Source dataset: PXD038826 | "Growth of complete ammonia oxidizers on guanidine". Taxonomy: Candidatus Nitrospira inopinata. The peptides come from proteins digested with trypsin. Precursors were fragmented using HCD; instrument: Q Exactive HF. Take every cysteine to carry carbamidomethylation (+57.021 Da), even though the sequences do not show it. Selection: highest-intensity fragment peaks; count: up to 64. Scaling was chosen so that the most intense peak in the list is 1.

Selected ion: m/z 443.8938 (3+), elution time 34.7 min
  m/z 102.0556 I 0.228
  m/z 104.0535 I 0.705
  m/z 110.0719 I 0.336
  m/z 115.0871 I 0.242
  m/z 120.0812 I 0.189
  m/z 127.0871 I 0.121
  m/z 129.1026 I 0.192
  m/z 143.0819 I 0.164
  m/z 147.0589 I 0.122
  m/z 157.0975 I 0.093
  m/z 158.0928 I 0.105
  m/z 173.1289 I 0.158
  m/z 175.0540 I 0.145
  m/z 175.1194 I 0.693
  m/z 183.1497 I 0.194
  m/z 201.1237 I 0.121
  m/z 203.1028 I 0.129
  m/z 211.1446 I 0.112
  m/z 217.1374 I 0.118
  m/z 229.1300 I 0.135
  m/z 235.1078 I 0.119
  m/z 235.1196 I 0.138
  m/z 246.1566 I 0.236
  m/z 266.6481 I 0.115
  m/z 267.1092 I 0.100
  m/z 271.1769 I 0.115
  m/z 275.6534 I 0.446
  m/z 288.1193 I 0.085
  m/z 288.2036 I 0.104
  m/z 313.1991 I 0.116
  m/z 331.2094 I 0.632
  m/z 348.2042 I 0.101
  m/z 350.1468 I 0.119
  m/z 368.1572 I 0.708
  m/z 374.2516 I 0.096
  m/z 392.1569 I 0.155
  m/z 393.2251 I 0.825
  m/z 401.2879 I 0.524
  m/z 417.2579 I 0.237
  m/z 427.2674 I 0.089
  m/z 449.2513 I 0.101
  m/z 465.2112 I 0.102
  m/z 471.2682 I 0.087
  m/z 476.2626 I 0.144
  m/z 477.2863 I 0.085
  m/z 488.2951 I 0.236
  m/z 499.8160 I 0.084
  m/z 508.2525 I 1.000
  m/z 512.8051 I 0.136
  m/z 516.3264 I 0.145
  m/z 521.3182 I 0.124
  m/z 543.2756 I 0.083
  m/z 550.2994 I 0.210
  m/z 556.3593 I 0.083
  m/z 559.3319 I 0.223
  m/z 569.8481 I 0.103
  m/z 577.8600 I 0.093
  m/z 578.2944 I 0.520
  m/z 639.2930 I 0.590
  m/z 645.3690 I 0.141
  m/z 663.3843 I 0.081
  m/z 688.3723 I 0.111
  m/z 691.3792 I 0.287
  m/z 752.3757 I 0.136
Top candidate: TEHPILMDFAR, probability 0.99
Modified residues: none; Precursor error: +3.7 ppm; Share of listed intensity explained: 56%; Bond coverage: 8 of 10; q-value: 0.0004; Observed mass: 1328.660 Da; Order taken from the database: T1-H3
Explained peaks:
102.0556 → E immonium
104.0535 → M immonium
110.0719 → H immonium
120.0812 → F immonium
158.0928 → y1-NH3
175.1194 → y1
183.1497 → int PI-CO
203.1028 → a2
211.1446 → int PI
229.1300 → y2-NH3
235.1196 → int HP
246.1566 → y2
267.1092 → int EH
348.2042 → int HPI
350.1468 → b3-H2O
368.1572 → b3
393.2251 → y3
465.2112 → b4
508.2525 → y4
550.2994 → a5
578.2944 → b5
639.2930 → y5
663.3843 → a6
691.3792 → b6
752.3757 → y6